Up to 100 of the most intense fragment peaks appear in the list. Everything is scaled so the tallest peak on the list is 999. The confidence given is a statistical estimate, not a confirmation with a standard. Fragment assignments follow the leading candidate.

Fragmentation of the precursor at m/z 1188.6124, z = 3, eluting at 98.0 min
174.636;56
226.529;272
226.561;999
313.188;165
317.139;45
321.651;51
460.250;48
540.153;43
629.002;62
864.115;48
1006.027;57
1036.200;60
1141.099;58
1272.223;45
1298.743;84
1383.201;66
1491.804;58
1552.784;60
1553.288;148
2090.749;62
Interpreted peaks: 1298.743 (y12), 1141.099 (y23++), 1552.784 (y32++), 313.188 (b3 +LAQ), 460.250 (b4 +F), 1553.288 (b32++)
Peptide candidates:
1. LAQFPGVSPDEAASLAPAGGDAKDPVSNLIDTLQAK	low, 60%
2. anything else	low, 40%

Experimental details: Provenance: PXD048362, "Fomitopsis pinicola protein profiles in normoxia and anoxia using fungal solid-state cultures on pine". organism=Fomitopsis pinicola. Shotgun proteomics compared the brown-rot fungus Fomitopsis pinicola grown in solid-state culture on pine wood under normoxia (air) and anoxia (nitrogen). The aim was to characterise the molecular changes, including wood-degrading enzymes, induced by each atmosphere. Enzyme used for proteolysis: trypsin. The mass spectrometer used for acquisition was Orbitrap Exploris 480.